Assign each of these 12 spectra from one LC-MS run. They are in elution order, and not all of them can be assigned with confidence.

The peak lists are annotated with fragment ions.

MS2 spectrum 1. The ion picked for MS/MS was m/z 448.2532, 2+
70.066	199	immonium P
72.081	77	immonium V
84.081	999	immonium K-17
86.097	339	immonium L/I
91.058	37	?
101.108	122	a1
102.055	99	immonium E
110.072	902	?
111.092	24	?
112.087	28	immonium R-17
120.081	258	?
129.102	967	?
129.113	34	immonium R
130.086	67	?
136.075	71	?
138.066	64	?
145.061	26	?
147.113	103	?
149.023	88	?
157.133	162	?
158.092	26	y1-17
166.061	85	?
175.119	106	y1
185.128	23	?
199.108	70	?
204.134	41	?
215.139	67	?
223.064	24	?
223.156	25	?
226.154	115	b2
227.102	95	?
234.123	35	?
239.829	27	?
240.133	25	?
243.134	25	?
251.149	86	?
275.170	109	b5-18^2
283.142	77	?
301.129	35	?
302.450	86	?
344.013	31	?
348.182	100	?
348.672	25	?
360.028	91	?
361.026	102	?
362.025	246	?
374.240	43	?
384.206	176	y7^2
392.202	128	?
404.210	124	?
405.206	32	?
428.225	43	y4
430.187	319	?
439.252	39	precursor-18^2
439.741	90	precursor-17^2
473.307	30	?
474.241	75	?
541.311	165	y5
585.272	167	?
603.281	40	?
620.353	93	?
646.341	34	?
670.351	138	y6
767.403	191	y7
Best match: KPELVN(-nh3)GR
ID confidence: 0.70

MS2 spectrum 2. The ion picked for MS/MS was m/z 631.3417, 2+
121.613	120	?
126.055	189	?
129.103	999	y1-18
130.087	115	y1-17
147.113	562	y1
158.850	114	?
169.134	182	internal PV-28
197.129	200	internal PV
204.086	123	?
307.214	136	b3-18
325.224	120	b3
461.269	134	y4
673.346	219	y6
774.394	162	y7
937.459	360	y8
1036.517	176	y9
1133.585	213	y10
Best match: KPVYTPDQSVK
ID confidence: 0.99

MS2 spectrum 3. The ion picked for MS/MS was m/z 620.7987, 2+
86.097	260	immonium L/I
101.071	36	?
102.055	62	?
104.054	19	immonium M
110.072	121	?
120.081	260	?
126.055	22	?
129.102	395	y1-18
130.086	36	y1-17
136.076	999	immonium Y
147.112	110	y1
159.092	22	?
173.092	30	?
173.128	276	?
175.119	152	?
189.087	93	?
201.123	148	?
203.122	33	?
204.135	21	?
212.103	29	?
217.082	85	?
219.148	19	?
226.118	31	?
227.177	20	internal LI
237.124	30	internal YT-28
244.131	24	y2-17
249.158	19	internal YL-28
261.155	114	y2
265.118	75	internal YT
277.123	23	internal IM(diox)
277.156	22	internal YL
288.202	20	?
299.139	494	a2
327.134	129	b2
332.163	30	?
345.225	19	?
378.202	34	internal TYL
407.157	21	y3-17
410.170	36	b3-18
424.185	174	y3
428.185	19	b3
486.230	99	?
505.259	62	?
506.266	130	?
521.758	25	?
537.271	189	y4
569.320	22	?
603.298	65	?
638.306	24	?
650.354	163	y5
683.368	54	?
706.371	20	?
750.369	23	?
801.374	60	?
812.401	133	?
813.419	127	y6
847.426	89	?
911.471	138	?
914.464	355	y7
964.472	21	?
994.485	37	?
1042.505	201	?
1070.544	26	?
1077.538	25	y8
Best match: YYTYLIM(diox)NK
ID confidence: 0.90

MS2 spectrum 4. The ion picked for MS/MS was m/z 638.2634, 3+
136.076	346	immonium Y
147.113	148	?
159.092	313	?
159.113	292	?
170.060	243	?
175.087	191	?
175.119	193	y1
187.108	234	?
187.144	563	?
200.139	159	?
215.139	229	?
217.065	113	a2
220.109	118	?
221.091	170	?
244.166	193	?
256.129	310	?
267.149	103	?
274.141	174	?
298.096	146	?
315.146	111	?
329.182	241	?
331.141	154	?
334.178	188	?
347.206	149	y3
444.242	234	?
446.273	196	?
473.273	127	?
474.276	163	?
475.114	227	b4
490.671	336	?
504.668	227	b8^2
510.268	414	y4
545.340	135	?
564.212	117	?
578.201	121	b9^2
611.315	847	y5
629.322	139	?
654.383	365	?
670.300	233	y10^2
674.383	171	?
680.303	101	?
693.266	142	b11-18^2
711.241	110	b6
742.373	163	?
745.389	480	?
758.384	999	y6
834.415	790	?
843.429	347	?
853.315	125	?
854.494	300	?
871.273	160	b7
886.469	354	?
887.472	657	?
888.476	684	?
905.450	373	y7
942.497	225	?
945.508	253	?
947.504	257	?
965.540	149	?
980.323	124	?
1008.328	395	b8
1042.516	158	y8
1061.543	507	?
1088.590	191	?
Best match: C(pyrocam)TDDVHC(cam)HFFTYATR
ID confidence: 0.70

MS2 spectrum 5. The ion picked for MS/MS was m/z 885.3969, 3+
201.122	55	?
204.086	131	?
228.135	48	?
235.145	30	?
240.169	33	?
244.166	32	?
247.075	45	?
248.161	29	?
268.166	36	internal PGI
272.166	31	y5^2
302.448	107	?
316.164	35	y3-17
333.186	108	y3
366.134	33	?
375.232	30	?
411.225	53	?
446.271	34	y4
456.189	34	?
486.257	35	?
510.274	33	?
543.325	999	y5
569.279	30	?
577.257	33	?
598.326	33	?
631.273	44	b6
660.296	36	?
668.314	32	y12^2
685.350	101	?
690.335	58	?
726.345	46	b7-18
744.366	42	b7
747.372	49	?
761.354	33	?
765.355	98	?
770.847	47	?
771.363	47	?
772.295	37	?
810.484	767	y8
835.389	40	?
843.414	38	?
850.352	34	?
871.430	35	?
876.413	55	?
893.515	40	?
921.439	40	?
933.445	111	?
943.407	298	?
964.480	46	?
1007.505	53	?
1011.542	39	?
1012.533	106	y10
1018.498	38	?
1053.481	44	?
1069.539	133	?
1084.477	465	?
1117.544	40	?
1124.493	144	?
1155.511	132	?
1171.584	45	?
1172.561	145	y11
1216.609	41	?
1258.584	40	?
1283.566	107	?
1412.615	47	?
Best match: WSGQTAIC(cam)DNGAGYC(cam)SN(deam)PGIPIGTR as its M+1 isotope
ID confidence: 0.55
Competing matches: WSGQTAIC(cam)DN(deam)GAGYC(cam)SN(deam)PGIPIGTR (0.20); WSGQTAIC(cam)DN(deam)GAGYC(cam)SNPGIPIGTR as its M+1 isotope (0.10)
The extra dalton could be deamidation or an isotope peak.

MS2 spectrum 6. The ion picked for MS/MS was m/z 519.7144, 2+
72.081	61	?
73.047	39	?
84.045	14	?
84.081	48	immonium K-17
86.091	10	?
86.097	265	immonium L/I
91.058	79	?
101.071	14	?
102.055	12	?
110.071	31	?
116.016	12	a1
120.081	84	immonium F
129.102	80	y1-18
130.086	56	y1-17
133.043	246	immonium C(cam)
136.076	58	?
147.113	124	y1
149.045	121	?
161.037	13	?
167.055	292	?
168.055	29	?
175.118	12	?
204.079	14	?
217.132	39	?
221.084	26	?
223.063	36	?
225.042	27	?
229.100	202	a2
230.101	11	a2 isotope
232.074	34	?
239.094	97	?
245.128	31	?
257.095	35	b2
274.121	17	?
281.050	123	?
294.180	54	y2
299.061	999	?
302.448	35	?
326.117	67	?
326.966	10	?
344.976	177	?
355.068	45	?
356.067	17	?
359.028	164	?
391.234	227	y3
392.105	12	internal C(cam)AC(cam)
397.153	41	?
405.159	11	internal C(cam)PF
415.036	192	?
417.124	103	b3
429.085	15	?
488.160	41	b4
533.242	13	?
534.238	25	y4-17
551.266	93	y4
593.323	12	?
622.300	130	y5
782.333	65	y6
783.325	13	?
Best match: C(pyrocam)LC(cam)AC(cam)PFK
ID confidence: 0.75

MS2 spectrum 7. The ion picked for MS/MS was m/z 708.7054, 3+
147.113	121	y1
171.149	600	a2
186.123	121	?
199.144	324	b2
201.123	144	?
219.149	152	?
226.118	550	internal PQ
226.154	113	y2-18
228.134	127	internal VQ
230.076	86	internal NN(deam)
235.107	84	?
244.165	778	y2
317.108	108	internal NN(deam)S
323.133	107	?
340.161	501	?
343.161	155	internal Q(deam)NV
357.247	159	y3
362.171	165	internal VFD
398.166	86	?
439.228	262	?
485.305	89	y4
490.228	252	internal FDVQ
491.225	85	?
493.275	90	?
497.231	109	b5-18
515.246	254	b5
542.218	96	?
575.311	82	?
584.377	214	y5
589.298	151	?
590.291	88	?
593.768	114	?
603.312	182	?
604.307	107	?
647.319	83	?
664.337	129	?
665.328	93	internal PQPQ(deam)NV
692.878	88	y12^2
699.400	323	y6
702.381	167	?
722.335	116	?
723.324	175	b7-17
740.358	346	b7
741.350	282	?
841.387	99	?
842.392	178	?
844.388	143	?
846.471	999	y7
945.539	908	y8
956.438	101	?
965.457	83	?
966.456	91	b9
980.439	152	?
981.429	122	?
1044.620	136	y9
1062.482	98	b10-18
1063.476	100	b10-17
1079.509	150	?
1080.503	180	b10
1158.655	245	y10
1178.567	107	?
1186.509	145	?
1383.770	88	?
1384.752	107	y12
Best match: VVNN(deam)SPQPQ(deam)NVVFDVQIPK
ID confidence: 0.45
Competing matches: VVN(deam)NSPQPQ(deam)NVVFDVQIPK (0.40)
Localization is not certain.

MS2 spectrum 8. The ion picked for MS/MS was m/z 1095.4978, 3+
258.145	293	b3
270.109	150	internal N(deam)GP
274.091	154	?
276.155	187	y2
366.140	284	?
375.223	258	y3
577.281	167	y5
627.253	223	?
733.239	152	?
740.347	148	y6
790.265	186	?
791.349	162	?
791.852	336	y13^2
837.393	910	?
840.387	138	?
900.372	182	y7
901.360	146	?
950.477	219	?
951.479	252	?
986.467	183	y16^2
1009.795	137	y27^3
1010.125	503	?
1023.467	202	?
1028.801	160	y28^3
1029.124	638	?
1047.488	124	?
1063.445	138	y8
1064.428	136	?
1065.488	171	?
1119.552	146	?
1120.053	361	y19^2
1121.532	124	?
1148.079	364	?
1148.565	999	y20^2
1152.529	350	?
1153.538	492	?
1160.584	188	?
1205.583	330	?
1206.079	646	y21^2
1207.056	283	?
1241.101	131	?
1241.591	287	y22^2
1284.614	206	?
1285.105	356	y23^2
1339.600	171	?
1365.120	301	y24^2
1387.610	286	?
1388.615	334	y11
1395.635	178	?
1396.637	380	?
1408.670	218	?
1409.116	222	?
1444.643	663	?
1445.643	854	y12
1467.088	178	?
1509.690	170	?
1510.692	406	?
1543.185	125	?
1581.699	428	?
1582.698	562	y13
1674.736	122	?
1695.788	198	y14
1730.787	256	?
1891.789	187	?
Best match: SLGPNSC(cam)SAN(deam)GPGLYLIHGPN(deam)LYC(cam)YSDVEK
ID confidence: 0.95

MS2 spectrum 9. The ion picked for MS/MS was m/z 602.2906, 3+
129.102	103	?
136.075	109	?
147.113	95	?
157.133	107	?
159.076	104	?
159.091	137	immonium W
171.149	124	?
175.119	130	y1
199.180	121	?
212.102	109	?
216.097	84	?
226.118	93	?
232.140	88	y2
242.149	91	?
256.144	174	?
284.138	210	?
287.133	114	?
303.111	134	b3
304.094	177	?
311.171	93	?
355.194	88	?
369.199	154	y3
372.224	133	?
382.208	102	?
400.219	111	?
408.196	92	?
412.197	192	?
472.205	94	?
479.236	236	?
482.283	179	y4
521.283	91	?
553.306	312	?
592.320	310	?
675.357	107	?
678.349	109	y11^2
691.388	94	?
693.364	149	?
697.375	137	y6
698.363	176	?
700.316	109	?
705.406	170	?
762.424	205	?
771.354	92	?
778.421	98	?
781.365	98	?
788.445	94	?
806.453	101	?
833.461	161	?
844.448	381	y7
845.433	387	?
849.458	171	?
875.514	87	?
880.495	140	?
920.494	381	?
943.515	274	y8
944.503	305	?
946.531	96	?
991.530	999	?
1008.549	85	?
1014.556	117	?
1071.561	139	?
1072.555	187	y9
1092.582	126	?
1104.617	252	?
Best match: MGNFPWQ(deam)VFTNIHGR
ID confidence: 0.20
Competing matches: MGNFPWQVFTN(deam)IHGR (0.20)
Localization is not certain.

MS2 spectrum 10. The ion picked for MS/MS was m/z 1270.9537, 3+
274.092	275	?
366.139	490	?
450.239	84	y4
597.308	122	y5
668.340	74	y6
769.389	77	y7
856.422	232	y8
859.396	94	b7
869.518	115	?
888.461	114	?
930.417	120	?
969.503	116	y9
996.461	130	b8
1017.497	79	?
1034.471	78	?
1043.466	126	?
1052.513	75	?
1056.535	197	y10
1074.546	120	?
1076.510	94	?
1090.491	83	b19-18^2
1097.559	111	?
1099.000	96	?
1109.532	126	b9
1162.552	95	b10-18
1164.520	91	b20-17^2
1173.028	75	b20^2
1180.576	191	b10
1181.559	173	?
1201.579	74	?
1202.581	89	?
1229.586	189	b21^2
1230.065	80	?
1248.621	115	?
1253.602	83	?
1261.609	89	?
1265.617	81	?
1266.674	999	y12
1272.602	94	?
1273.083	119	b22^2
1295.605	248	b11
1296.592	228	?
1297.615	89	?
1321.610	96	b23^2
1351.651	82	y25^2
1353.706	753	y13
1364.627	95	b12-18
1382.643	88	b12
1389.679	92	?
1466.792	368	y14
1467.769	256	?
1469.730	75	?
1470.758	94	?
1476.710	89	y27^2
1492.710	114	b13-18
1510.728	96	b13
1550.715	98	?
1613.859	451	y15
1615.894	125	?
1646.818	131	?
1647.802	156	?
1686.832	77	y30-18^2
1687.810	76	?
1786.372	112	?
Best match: FATTFYQHLADSKN(deam)DN(deam)DNIFLSPLSISTAFAMTK
ID confidence: 0.30
Competing matches: FATTFYQHLADSKNDN(deam)DN(deam)IFLSPLSISTAFAMTK (0.20); FATTFYQHLADSKNDN(deam)DNIFLSPLSISTAFAMTK as its M+1 isotope (0.20); FATTFYQHLADSKN(deam)DNDN(deam)IFLSPLSISTAFAMTK (0.10)

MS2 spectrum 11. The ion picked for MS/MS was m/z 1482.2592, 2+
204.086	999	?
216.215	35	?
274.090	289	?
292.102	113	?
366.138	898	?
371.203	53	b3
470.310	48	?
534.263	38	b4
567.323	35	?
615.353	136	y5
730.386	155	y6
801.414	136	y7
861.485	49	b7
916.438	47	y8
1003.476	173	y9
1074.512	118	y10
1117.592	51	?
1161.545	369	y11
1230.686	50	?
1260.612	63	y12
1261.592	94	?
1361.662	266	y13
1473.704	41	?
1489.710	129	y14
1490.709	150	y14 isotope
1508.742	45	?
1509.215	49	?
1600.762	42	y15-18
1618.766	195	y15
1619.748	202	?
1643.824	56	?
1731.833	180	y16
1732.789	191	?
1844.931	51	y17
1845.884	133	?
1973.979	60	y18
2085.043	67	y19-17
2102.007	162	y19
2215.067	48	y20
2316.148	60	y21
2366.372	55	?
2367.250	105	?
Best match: LWAYLTIQQ(deam)LLEQTVSASDADQQALR as its M+1 isotope
ID confidence: 0.75
Competing matches: LWAYLTIQ(deam)QLLEQTVSASDADQQALR as its M+1 isotope (0.15)

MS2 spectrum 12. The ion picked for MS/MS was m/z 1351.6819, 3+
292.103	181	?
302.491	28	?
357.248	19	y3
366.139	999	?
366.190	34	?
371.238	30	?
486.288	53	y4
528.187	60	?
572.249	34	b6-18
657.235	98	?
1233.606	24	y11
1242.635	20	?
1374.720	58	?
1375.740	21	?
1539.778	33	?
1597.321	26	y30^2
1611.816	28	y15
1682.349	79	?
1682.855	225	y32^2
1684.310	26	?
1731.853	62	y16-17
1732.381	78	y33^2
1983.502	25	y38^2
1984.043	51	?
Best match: SM(ox)QGGLVGNDETVALTAFVTIALHHGLAVFQ(deam)DEGAEPLK
ID confidence: 0.50

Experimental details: The sample is from Homo sapiens. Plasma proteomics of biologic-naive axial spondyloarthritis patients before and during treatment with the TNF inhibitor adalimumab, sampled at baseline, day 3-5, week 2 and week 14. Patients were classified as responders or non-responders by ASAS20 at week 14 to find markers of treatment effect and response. Plasma depleted of six abundant proteins (Hu6 affinity cartridge), short SDS-PAGE migration, single band excised, trypsin digestion, label-free LC-MS/MS on Q Exactive HF. The sample: material: depleted plasma; treatment: adalimumab; clinical group: axial spondyloarthritis, non-responder. The enzyme used for digestion was trypsin. Tandem mass spectra were obtained on Q Exactive HF.